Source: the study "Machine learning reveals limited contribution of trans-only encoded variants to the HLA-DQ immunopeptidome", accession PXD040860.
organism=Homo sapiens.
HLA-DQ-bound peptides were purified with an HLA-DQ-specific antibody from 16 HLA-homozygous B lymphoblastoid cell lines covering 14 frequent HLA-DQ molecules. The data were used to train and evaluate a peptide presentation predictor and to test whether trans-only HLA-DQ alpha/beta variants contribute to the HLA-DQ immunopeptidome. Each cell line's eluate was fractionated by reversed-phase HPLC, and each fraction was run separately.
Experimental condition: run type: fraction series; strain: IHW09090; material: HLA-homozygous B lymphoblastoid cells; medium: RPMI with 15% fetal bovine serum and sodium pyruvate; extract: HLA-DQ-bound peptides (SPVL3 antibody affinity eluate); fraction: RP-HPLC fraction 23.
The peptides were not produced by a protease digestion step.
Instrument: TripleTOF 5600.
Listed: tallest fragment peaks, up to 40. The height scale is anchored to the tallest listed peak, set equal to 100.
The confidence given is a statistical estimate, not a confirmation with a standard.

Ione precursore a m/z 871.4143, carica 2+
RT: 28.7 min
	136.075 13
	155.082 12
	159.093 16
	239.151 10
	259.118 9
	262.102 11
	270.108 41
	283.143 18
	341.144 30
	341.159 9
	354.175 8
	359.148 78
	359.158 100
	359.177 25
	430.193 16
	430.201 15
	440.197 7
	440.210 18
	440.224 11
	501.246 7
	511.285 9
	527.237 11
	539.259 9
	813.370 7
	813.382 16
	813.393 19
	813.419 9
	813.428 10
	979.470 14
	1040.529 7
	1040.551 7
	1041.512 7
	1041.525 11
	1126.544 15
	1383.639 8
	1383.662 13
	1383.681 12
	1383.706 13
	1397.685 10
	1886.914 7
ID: VPENVSPGQAFWAPGDA
Confidence: 0.90
Other candidates: none close
Modified residues: none
Calculated mass: 1740.8107 Da
Backbone bonds with an ion: 6 of 16
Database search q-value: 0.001
Source protein: Acylamino-acid-releasing enzyme (APEH, P13798)
Position in protein: 240-256
Species: Homo sapiens
Measured neutral mass: 1740.814 Da
Order not fixed by the main ion series: V1-N4, V5-A10, G15-A17
Fragment ions: 359.158 y4, 270.108 internal PGD, 341.144 y4-18, 440.210 b4, 430.193 y5, 159.093 imm W, 1126.544 b11, 979.470 b10, 1383.662 b13, 262.102 y3, 354.175 internal PGQA, 501.246 internal PGQAF